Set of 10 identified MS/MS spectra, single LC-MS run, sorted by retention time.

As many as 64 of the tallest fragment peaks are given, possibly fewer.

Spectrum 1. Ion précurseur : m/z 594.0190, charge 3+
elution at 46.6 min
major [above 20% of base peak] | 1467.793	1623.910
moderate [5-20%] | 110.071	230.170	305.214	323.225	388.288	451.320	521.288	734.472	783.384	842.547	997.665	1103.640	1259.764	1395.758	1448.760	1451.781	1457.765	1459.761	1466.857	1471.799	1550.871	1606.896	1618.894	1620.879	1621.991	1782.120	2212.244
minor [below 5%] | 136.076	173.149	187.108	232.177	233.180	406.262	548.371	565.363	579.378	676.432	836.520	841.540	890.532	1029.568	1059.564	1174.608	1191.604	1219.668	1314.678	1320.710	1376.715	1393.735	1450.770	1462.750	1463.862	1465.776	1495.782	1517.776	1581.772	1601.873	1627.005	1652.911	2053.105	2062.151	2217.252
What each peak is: 305.21: intact tag, 406.26: b1+, 451.32: y1+, 521.29: b2+, 565.36: y2+, 783.38: b4+, 997.67: y3+, 1259.76: y5+
Peptide matches: {"[+304.2071]-TDFDK[+304.2071]NK[+304.2071]": "90%"}
Monoisotopic mass: 1779.0348 Da
Share of listed intensity explained: 12%
Species: Rattus norvegicus
Observed mass: 1779.035 Da
Order not fixed by the main ion series: F3-D4

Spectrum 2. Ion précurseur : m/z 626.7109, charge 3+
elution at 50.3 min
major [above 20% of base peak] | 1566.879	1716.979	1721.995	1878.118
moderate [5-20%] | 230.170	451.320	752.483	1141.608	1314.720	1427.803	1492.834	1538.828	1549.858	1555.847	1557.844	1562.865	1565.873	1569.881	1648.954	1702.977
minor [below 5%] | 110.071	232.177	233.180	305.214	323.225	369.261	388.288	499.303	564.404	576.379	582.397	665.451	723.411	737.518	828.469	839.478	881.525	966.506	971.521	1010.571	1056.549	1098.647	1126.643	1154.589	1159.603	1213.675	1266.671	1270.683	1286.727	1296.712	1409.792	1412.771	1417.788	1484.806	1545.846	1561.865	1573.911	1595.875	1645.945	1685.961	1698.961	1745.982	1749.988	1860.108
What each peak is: 305.21: intact tag, 369.26: b1++, 451.32: y1+, 499.30: b3++, 564.40: y2+, 665.45: y3+, 737.52: b1+, 752.48: y4+, 881.53: y5+, 1010.57: y6+, 1098.65: a4+, 1126.64: b4+, 1141.61: y7+, 1213.68: b5+, 1286.73: a6+, 1296.71: b6-H2O+, 1314.72: b6+, 1409.79: b7-H2O+, 1427.80: b7+, 1878.12: precursor+
Peptide matches: {"[+304.2071]-K[+304.2071]MEESTLK[+304.2071]": "90%"}
Monoisotopic mass: 1877.1114 Da
Share of listed intensity explained: 28%
Species: Rattus norvegicus
Observed mass: 1877.111 Da
Order not fixed by the main ion series: none

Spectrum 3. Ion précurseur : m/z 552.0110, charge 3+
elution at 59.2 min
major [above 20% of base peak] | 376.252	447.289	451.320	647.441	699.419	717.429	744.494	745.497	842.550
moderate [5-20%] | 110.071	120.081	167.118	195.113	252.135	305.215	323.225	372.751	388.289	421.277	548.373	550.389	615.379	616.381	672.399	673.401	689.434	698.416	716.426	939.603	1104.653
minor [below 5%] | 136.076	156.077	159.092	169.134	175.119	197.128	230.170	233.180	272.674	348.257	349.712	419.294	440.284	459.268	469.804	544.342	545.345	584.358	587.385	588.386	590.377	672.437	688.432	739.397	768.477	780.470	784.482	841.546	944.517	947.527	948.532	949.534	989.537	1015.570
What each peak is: 167.12: int PP-CO, 169.13: int PV-CO, 195.11: int PP, 197.13: int PV, 305.22: intact tag, 348.26: a1+, 372.75: y4++, 376.25: b1+, 419.29: a2+, 421.28: y5++, 447.29: b2+, 451.32: y1+, 469.80: y6++, 544.34: b3+, 550.39: y2+, 587.39: a4+, 615.38: b4+, 647.44: y3+, 688.43: a5+, 698.42: b5-H2O+, 716.43: b5+, 744.49: y4+, 841.55: y5+
Peptide matches: {"[+304.2071]-AAPATPPPPVK[+304.2071]": "99%"}
Monoisotopic mass: 1653.0111 Da
Share of listed intensity explained: 44%
Observed mass: 1653.011 Da
Order not fixed by the main ion series: none

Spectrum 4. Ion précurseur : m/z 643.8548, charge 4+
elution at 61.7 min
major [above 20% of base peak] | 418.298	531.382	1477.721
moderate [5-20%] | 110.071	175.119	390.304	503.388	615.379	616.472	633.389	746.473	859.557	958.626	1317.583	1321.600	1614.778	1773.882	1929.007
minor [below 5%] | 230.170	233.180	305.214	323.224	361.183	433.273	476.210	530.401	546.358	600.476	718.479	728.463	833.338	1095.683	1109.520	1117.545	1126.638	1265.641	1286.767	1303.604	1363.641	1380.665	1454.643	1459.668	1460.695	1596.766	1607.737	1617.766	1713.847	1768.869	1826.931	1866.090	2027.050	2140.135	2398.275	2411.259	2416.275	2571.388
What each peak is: 110.07: imm H, 175.12: y1+, 305.21: intact tag, 361.18: y3+, 433.27: b1+, 476.21: y4+, 546.36: b2+, 615.38: b3-H2O+, 633.39: b3+, 718.48: a4+, 728.46: b4-H2O+, 746.47: b4+, 833.34: y7+, 859.56: b5+, 958.63: b6+, 1095.68: b7+, 1265.64: y8+, 1363.64: y9-NH3+, 1380.67: y9+, 1460.70: y10-NH3+, 1477.72: y10+, 1596.77: y11-H2O+, 1614.78: y11+, 1713.85: y12+, 1826.93: y13+, 2027.05: y15+, 2140.14: y16+, 2398.28: b16+
Peptide matches: {"[+304.2071]-QLSILVHPDK[+304.2071]NQDDADR": "99%"}
Monoisotopic mass: 2571.3902 Da
Share of listed intensity explained: 41%
Species: Rattus norvegicus
Observed mass: 2571.390 Da
Order not fixed by the main ion series: N11-D13, A15-D16

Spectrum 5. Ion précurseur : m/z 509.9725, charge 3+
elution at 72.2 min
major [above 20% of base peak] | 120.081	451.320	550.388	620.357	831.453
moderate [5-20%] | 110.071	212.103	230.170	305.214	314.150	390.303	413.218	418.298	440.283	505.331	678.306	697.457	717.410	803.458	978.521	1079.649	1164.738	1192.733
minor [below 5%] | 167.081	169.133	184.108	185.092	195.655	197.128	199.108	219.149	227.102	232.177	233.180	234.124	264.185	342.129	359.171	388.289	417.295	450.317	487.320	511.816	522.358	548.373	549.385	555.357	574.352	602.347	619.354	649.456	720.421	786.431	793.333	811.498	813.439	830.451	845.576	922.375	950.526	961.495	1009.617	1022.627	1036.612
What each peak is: 120.08: imm F, 184.11: int PN-CO, 212.10: int PN, 305.21: intact tag, 359.17: int PNF, 390.30: a1+, 418.30: b1+, 451.32: y1+, 487.32: b2-H2O+, 505.33: b2+, 550.39: y2+, 602.35: b3-H2O+, 620.36: b3+, 697.46: y3+, 717.41: b4+, 803.46: a5+, 811.50: y4+, 813.44: b5-H2O+, 831.45: b5+, 950.53: a6+, 961.50: b6-NH3+, 978.52: b6+
Peptide matches: {"[+304.2071]-ISDPNFVK[+304.2071]": "99%"}
Monoisotopic mass: 1526.8954 Da
Share of listed intensity explained: 73%
Species: Rattus norvegicus
Observed mass: 1526.896 Da
Order not fixed by the main ion series: none

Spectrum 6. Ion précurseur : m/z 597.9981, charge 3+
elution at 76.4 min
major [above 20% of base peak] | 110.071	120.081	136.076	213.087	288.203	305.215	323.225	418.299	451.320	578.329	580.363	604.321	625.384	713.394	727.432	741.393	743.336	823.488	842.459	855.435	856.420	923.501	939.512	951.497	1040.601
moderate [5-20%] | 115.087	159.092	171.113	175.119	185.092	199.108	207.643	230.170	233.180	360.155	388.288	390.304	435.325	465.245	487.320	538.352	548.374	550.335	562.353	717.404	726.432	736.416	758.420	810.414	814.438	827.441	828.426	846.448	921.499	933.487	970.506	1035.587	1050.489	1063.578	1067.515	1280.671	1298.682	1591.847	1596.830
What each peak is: 136.08: imm Y, 305.22: intact tag, 451.32: y1+, 465.25: b1+, 538.35: y2+, 625.38: y3+, 726.43: y4+, 743.34: b3+, 823.49: y5+, 828.43: a4+, 856.42: b4+, 951.50: b5-H2O+
Peptide matches: {"[+304.2071]-C[+57.0215]YDLIPTSSK[+304.2071]": "99%"}
Monoisotopic mass: 1790.9734 Da
Share of listed intensity explained: 33%
Species: Rattus norvegicus
Observed mass: 1790.972 Da
Order not fixed by the main ion series: Y2-D3

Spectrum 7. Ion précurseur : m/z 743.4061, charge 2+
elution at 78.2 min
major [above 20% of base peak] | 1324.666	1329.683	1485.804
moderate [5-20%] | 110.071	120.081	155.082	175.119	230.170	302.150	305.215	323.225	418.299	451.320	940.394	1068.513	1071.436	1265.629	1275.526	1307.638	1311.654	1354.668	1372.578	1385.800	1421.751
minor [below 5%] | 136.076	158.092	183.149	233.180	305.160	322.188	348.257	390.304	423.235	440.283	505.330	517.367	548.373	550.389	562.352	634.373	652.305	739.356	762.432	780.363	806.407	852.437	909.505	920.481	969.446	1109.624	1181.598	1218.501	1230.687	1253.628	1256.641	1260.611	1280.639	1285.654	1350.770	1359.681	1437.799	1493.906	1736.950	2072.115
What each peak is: 120.08: imm F, 158.09: y1-NH3+, 175.12: y1+, 305.16: y2-NH3+, 305.22: intact tag, 322.19: y2+, 390.30: a1+, 418.30: b1+, 423.24: y3+, 517.37: b2+, 739.36: y6+, 969.45: y8+, 1068.51: y9+, 1485.80: precursor+
Peptide matches: {"[+304.2071]-LVTEMGQTFR": "90%"}
Monoisotopic mass: 1484.7982 Da
Share of listed intensity explained: 28%
Observed mass: 1484.798 Da
Order not fixed by the main ion series: T3-E4, M5-Q7

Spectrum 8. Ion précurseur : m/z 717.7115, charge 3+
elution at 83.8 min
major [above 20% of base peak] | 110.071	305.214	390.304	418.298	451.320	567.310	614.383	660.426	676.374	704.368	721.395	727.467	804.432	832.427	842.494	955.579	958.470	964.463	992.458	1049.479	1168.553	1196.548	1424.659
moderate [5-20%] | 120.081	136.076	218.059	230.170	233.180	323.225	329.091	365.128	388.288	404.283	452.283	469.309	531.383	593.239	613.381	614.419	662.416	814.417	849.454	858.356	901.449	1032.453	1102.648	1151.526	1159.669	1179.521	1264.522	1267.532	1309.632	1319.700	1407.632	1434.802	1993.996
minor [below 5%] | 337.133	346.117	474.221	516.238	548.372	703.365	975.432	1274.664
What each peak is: 110.07: imm H, 120.08: imm F, 136.08: imm Y, 218.06: int C[+57.0215]G, 305.21: intact tag, 346.12: int QC[+57.0215]G, 365.13: int C[+57.0215]GF, 451.32: y1+, 452.28: b1+, 516.24: b6-H2O++, 567.31: b2+, 614.38: y2+, 676.37: a3+, 704.37: b3+, 727.47: y3+, 804.43: a4+, 814.42: b4-H2O+, 832.43: b4+, 842.49: y4+, 955.58: y5+, 964.46: a5+, 975.43: b5-NH3+, 992.46: b5+, 1032.45: b6-NH3+, 1049.48: b6+, 1102.65: y6+, 1159.67: y7+, 1168.55: a7+, 1179.52: b7-NH3+, 1196.55: b7+, 1309.63: b8+, 1319.70: y8+, 1407.63: b9-NH3+, 1424.66: b9+
Peptide matches: {"[+304.2071]-FDHQC[+57.0215]GFLDIYK[+304.2071]": "99%"}
Monoisotopic mass: 2150.1116 Da
Share of listed intensity explained: 76%
Observed mass: 2150.113 Da
Order not fixed by the main ion series: none

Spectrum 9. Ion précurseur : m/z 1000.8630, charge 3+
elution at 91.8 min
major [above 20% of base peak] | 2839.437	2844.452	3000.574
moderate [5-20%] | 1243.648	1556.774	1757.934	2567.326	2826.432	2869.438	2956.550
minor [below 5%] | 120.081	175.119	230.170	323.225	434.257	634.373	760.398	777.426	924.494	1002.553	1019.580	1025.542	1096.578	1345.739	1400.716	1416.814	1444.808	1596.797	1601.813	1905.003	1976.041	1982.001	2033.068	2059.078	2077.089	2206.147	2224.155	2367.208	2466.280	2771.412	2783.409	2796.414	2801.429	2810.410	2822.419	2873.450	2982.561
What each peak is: 120.08: imm F, 175.12: y1+, 434.26: b1+, 634.37: b3+, 760.40: y7-NH3+, 777.43: y7+, 924.49: y8+, 1002.55: b6-NH3+, 1019.58: b6+, 1025.54: y9+, 1096.58: y10+, 1243.65: y11+, 1345.74: b10+, 1416.81: a11+, 1444.81: b11+, 1556.77: y14+, 1757.93: b14+, 1905.00: b15+, 1976.04: b16+, 1982.00: y19+, 2059.08: b17-H2O+, 2077.09: b17+, 2206.15: b18-H2O+, 2224.16: b18+, 2367.21: y22+, 2466.28: y23+, 2567.33: y24+, 3000.57: precursor+
Peptide matches: {"[+304.2071]-ETVTQRPGATVPTDFATFPSSAFLR": "99%"}
Monoisotopic mass: 2999.5677 Da
Share of listed intensity explained: 57%
Observed mass: 2999.567 Da
Order not fixed by the main ion series: T4-R6, P7-T10, P12-D14, P19-L24

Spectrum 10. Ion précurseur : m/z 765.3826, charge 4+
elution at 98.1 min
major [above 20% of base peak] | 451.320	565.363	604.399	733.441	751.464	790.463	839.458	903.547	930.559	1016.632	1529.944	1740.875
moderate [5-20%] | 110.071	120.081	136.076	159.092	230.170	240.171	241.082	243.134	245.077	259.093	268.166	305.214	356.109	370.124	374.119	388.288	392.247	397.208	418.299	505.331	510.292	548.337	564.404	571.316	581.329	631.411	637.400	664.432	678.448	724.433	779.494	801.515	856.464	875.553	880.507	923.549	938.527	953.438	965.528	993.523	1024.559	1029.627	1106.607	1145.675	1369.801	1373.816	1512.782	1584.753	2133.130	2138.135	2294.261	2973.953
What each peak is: 241.08: int EE-H2O, 243.13: int IE, 245.08: int ED, 259.09: int EE, 305.21: intact tag, 356.11: int EED-H2O, 374.12: int EED, 392.25: b1+, 451.32: y1+, 505.33: b2+, 548.34: y2-NH3+, 565.36: y2+, 604.40: b3+, 664.43: y3+, 733.44: b4+, 751.46: y4+, 790.46: b5+, 875.55: a6+, 880.51: y5+, 903.55: b6+, 1016.63: b7+, 1024.56: y7+, 1145.68: b8+
Peptide matches: {"[+304.2071]-SIVEGIIEEEEEDEEGSESVNK[+304.2071]": "99%"}
Monoisotopic mass: 3057.5011 Da
Share of listed intensity explained: 54%
Species: Rattus norvegicus
Observed mass: 3057.501 Da
Order not fixed by the main ion series: E9-E15, G16-S17

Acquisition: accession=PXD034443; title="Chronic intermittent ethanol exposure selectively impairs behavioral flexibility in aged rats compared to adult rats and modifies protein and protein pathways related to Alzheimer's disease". Taxon: Rattus norvegicus. Sample conditions: material: hippocampus; time: young adult (8 weeks old at start); tmt mix: ethanol gavage and water gavage rats; fraction: 7. Enzyme: trypsin. Measurements were performed with Q Exactive HF as the instrument.